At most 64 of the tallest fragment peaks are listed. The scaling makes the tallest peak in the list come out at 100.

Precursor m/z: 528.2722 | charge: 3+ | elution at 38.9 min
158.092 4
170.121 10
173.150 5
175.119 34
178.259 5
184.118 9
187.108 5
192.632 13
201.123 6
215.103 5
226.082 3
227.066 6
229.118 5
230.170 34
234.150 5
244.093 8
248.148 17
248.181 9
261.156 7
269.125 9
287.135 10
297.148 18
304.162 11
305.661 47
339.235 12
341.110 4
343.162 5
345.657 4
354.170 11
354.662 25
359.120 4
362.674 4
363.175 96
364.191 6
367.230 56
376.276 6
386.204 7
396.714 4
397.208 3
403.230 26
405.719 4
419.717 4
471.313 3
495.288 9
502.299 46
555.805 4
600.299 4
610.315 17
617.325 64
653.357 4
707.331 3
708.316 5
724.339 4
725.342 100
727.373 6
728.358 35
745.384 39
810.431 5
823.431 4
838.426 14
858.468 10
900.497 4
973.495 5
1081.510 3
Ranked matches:
  (tmt)-HQDDLQDVVER | 99%
Monoisotopic mass: 1581.7950 Da | Mass error: -0.1 ppm | Intensity explained: 87% | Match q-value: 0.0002 | Observed mass: 1581.795 Da
Explained peaks: 175.12 (y1 +R) | 304.16 (y2 +E) | 403.23 (y3 +V) | 502.30 (y4 +V) | 617.33 (y5 +D) | 745.38 (y6 +Q) | 858.47 (y7 +L) | 973.50 (y8 +D) | 367.23 (b1 +(tmt)-H) | 184.12 (b1 2+) | 495.29 (b2 +Q) | 248.15 (b2 2+) | 610.32 (b3 +D) | 305.66 (b3 2+) | 725.34 (b4 +D) | 363.18 (b4 2+) | 838.43 (b5 +L) | 419.72 (b5 2+) | 1081.51 (b7 +QD) | 158.09 (y1-NH3) | 287.14 (y2-NH3) | 386.20 (y3-NH3) | 600.30 (y5-NH3) | 727.37 (y6-H2O) | 728.36 (y6-NH3) | 364.19 (y6-H2O 2+) | 297.15 (b3-NH3 2+) | 707.33 (b4-H2O) | 708.32 (b4-NH3) | 354.17 (b4-H2O 2+) | 354.66 (b4-NH3 2+) | 339.24 (a1) | 810.43 (a5) | 187.11 (internal DV-CO) | 201.12 (internal DL-CO) | 215.10 (internal DV) | 229.12 (internal DL) | 244.09 (internal QD) | 343.16 (internal QDV) | 359.12 (internal QDD) | 230.17 (intact tag)

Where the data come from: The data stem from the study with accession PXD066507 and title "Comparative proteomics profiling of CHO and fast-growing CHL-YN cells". Organism of origin: Cricetulus griseus. Protease for the digest: trypsin. Setup: Orbitrap Fusion Lumos, HCD.